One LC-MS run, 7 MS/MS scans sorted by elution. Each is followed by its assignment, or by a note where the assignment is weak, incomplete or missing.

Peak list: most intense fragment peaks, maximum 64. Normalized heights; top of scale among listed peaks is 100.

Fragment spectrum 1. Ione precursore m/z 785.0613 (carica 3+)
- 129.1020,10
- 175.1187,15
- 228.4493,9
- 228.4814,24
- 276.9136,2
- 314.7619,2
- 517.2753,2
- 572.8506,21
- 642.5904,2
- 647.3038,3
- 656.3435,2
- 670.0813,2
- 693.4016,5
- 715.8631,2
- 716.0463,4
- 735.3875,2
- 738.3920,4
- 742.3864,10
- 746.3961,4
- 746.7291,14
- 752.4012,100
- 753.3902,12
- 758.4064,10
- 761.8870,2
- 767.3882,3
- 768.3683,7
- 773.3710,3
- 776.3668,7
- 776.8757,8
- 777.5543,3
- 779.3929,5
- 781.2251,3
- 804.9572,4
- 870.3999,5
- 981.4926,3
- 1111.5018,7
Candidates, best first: no confident match

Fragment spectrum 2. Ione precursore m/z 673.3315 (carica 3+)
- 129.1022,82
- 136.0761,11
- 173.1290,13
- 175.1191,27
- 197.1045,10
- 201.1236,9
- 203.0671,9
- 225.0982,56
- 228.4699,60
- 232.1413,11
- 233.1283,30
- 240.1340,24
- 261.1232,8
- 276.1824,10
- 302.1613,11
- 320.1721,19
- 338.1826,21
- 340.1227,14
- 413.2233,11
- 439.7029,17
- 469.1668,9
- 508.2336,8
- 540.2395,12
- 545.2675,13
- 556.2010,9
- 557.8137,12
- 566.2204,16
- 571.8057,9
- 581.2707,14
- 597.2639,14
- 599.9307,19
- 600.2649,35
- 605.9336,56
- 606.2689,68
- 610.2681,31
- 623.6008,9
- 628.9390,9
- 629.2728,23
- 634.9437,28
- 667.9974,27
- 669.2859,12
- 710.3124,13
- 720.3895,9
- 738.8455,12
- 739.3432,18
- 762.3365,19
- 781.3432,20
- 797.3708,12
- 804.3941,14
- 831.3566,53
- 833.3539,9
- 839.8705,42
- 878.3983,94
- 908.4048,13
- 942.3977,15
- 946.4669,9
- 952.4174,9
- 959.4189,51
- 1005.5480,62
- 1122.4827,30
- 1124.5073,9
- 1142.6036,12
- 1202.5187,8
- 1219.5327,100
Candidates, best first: not identified

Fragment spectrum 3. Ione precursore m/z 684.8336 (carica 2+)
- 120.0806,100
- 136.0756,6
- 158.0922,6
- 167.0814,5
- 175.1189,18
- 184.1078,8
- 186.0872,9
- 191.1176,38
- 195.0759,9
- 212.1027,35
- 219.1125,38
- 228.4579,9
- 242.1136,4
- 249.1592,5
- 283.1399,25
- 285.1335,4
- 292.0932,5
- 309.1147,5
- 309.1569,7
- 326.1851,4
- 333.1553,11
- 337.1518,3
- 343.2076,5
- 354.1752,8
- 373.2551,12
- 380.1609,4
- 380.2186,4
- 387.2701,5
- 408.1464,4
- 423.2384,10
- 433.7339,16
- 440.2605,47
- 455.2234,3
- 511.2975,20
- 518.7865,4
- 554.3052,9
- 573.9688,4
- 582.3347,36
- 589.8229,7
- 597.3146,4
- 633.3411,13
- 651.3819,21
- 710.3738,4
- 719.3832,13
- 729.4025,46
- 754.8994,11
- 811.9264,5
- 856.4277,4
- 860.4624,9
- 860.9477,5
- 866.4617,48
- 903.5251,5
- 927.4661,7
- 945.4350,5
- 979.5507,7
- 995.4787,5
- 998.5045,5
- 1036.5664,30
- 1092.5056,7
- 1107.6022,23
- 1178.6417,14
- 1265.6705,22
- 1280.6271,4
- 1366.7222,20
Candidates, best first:
* LYFSQQTYYR: speculative, 30%
* anything else: fair, 70%
Ions assigned: 120.0806 -> imm. F, 175.1189 -> y1, 1092.5056 -> y8, 136.0756 -> imm. Y, 158.0922 -> y1-17, 249.1592 -> a2, 945.4350 -> y7

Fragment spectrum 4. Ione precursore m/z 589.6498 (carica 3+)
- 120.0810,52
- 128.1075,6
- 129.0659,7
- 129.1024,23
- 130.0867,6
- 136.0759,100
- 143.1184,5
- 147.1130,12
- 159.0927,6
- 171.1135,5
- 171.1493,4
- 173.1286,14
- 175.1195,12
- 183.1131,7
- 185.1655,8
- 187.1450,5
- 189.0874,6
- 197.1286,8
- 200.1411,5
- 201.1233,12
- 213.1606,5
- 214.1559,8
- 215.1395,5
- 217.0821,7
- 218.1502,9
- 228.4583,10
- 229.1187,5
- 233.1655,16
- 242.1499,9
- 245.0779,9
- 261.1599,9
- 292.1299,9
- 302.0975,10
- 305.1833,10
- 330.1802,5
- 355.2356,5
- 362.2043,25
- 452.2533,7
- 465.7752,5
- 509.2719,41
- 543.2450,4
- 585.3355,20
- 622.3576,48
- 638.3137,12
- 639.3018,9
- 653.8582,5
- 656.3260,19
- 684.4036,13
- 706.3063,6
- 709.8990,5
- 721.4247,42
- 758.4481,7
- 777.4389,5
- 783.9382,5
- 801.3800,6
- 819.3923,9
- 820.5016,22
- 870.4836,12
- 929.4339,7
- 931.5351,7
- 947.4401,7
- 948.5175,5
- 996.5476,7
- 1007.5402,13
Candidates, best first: no reliable match

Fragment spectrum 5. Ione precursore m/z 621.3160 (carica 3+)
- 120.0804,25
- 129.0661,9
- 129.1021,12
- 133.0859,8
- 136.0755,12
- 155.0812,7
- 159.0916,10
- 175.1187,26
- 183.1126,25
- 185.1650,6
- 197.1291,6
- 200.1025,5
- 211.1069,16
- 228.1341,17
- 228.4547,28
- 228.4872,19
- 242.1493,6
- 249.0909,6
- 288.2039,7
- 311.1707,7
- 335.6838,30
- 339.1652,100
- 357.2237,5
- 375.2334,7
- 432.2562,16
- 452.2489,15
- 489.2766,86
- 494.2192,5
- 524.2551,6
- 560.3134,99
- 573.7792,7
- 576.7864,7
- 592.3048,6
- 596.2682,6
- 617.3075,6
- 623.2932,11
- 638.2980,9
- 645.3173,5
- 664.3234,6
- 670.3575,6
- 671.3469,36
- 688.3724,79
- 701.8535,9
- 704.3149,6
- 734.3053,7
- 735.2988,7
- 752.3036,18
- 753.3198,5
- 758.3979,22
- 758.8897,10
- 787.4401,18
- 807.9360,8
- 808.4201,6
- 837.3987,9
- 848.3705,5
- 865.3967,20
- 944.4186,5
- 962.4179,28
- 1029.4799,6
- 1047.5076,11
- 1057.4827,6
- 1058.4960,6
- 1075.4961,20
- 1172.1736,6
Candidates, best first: unassigned

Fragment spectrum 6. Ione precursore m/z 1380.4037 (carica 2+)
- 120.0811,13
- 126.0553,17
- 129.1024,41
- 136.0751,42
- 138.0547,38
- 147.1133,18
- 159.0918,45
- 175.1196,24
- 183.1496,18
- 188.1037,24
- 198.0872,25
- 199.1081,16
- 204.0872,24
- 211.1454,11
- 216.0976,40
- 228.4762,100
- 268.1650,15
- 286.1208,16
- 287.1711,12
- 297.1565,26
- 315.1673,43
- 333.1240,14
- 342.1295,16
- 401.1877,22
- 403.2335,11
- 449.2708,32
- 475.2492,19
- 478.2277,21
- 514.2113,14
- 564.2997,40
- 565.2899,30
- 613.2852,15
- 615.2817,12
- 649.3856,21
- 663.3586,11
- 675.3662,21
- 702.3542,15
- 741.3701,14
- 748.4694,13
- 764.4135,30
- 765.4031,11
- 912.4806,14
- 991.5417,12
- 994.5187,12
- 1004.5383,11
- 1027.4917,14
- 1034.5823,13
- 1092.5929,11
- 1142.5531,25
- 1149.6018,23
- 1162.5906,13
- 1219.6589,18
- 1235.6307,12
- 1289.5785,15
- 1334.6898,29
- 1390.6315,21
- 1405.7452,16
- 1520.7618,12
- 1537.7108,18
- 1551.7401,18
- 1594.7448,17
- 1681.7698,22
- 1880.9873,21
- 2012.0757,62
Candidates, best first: unknown

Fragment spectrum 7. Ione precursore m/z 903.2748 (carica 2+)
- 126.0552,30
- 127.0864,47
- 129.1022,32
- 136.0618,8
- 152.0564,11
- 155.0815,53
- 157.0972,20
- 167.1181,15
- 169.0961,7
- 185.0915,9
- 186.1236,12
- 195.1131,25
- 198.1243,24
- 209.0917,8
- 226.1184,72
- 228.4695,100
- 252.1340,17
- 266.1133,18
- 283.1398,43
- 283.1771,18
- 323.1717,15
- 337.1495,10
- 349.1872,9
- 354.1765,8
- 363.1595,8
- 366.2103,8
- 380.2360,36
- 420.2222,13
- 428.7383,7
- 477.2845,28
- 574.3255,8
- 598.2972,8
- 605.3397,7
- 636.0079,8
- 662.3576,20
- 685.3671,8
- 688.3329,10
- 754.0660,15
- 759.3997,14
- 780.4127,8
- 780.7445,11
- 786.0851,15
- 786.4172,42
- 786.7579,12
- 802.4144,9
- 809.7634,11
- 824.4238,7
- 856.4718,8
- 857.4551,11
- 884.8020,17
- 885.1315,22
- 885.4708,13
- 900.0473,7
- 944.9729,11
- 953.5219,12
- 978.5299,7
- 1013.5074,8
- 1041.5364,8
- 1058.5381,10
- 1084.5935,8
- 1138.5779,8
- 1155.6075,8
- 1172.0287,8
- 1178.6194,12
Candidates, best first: no confident match

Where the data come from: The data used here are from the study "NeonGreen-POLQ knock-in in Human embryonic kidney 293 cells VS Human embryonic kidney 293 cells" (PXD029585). Sample species: Homo sapiens. Proteins were subjected to digestion with trypsin. Data were collected with HCD fragmentation on Orbitrap Exploris 480.